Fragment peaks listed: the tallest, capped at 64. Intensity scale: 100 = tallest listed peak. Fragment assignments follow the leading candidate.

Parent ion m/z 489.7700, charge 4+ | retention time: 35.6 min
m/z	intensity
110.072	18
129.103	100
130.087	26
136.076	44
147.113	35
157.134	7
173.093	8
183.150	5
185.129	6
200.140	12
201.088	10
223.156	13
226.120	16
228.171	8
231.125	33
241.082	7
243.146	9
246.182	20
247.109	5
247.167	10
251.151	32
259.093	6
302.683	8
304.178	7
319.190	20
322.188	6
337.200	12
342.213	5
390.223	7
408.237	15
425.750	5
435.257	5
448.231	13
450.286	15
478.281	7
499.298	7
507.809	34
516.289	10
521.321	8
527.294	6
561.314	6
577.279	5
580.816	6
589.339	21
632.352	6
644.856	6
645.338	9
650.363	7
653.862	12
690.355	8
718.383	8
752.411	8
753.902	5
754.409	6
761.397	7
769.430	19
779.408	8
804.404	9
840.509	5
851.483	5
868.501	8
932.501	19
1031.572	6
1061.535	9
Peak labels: 110.072 -> H immonium, 129.103 -> y1-18, 130.087 -> y1-17, 136.076 -> Y immonium, 147.113 -> y1, 157.134 -> internal LA-28, 173.093 -> internal AE-28, 185.129 -> internal LA, 200.140 -> b2, 201.088 -> internal AE, 223.156 -> internal HL-28, 228.171 -> y2-18, 241.082 -> internal EE-18, 243.146 -> internal NK, 246.182 -> y2, 251.151 -> internal HL, 259.093 -> internal EE, 319.190 -> b3-18, 322.188 -> internal HLA, 337.200 -> b3, 342.213 -> internal NKV, 450.286 -> b4, 499.298 -> y9-17^2+, 507.809 -> y9^2+, 521.321 -> b5, 589.339 -> y10^2+, 632.352 -> b6-18, 644.856 -> y11-18^2+, 650.363 -> b6, 653.862 -> y11^2+, 718.383 -> y12^2+, 753.902 -> y13^2+, 754.409 -> y13^2+ isotope, 761.397 -> b7-18, 779.408 -> b7
Sequence: AKHLAEEYGERAINKVK - highly likely
Monoisotopic mass: 1955.0589 Da | Error: -4.1 ppm | Explained intensity: 67% | Protein match: WD repeat-containing protein 44 (WDR44, Q5JSH3) | Protein's organism: Homo sapiens

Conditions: Sampled organism(s): Homo sapiens. The enzyme used for digestion was trypsin. Fragmentation mode: HCD.